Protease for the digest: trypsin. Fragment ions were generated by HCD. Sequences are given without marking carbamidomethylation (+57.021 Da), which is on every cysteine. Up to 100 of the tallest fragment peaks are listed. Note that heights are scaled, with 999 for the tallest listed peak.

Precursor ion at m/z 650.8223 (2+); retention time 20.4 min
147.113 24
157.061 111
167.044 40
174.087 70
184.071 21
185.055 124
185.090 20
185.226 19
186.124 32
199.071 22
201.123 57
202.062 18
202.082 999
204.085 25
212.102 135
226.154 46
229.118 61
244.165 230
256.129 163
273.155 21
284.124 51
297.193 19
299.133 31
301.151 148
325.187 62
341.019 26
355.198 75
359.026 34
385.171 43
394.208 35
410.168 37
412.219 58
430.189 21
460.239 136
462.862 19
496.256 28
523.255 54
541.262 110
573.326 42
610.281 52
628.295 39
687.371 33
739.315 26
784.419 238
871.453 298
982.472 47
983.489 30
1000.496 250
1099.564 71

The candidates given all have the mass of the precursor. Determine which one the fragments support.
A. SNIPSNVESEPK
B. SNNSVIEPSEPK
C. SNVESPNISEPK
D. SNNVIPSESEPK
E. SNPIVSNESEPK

C, that is, SNVESPNISEPK. Looking at matched b and y ions, we get 6 for A, 5 for B, 12 for C, 5 for D and 7 for E.

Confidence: 99%
Assigned peaks:
147.11  y1
174.09  a2
184.07  b2-H2O
185.06  b2-NH3
201.12  int(IS)
202.08  b2
212.10  int(PN)
226.15  y2-H2O
229.12  int(VE)
244.17  y2
273.16  a3
284.12  b3-NH3
299.13  int(SPN)
301.15  b3
325.19  int(PNI)
355.20  y3-H2O
412.22  int(SPNI)
430.19  b4
460.24  y4
541.26  int(PNISE)
573.33  y5
687.37  y6
784.42  y7
871.45  y8
982.47  y9-H2O
1000.50  y9
1099.56  y10